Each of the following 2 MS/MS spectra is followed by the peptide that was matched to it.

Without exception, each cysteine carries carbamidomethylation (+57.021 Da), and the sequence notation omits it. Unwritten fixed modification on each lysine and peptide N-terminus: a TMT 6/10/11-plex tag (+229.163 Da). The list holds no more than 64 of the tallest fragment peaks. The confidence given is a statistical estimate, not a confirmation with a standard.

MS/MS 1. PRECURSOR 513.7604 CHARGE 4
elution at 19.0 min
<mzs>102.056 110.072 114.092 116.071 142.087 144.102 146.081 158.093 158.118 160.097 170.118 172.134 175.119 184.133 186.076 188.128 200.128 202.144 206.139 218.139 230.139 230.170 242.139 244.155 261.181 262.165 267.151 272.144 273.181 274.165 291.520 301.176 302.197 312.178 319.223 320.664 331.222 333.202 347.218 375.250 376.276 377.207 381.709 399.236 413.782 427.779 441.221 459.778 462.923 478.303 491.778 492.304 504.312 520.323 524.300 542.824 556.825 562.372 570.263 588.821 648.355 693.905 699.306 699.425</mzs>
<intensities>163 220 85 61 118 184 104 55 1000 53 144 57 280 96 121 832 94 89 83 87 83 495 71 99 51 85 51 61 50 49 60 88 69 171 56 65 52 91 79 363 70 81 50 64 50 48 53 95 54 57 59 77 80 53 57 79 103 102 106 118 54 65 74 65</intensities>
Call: M(ox)M(ox)TKEELEEEHR (confidence 90%)
Elemental formula: C79[13C]8H144N20[15N]2O30S2; Theoretical neutral mass: 2051.0069 Da; Share of listed intensity explained: 22%; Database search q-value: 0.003; Source protein: Matrix-remodeling-associated protein 7 (Mxra7, Q9CZH7); Location: 130-141
Ion assignments: 102.056 immonium E | 110.072 immonium H | 158.093 y1-NH3 | 175.119 y1 | 230.170 cleaved tag | 312.178 y2 | 377.207 b1 | 441.221 y3 | 491.778 b4(2+) | 570.263 y4 | 699.306 y5

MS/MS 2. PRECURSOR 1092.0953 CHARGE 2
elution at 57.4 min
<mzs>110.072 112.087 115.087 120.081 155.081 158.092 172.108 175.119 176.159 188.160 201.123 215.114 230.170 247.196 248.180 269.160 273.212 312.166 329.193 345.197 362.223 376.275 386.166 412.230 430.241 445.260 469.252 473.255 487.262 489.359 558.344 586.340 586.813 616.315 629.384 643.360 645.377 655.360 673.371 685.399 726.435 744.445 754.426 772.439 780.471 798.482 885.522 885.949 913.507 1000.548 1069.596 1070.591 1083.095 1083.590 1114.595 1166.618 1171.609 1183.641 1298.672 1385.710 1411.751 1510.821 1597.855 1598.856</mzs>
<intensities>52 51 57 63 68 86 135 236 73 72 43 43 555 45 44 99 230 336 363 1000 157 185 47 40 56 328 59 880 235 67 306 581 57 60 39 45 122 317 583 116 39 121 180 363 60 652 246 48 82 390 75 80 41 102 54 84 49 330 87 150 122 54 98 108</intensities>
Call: DQLSVLDNGVDIVVGTPGR (confidence 99%)
Elemental formula: C91[13C]4H160N25[15N]O32; Theoretical neutral mass: 2182.1797 Da; Share of listed intensity explained: 86%; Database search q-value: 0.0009; Source protein: ATP-dependent RNA helicase DDX1 (Ddx1, Q91VR5); Location: 331-349
Ion assignments: 112.087 immonium R-NH3 | 155.081 internal PG | 158.092 y1-NH3 | 175.119 y1 | 201.123 internal LS | 215.114 y2-NH3 | 230.170 cleaved tag | 312.166 y3-NH3 | 329.193 y3 | 345.197 b1 | 386.166 internal DNGV | 412.230 y4-H2O | 430.241 y4 | 445.260 a2 | 469.252 y5-H2O | 473.255 b2 | 487.262 y5 | 558.344 a3 | 586.340 b3 | 645.377 a4 | 655.360 b4-H2O | 673.371 b4 | 685.399 y7 | 744.445 a5 | 754.426 b5-H2O | 772.439 b5 | 780.471 y8-H2O | 798.482 y8 | 885.522 b6 | 913.507 y9 | 1000.548 b7 | 1069.596 y11 | 1070.591 y11+i | 1083.095 prec-H2O(2+) | 1083.590 prec-NH3(2+) | 1114.595 b8 | 1166.618 y12-NH3 | 1171.609 b9 | 1183.641 y12 | 1298.672 y13 | 1385.710 b11 | 1411.751 y14 | 1510.821 y15 | 1597.855 b13 | 1598.856 b13+i

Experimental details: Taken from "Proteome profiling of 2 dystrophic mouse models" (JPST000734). organism=Mus musculus. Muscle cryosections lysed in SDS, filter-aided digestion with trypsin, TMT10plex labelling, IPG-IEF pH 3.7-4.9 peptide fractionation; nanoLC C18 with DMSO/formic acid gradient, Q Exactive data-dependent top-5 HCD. The protease used was trypsin. The spectra come from Q Exactive, and fragmentation was by HCD.